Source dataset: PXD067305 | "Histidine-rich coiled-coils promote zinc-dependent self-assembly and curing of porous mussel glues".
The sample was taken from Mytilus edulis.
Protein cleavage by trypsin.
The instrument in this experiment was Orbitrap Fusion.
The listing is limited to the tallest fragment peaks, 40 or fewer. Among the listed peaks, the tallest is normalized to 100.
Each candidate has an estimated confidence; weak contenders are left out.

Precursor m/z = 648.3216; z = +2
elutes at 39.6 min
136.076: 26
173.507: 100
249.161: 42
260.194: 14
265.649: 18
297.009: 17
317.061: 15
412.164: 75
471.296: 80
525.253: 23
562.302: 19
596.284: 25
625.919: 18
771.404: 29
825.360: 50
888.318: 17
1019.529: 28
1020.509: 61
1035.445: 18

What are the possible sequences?
  [Gln->pyro-Glu]-QYHLANDPNLK (confidence 0.99)

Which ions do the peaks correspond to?
136.076 (Imm-Y) | 260.194 (y2) | 412.164 (b3) | 471.296 (y4) | 525.253 (b4) | 596.284 (b5) | 771.404 (y7) | 825.360 (b7)

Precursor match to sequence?
Calculated m/z: 648.3226; error: -1.5 ppm.

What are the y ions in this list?
y2, y4 and y7.

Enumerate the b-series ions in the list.
b3, b4, b5 and b7.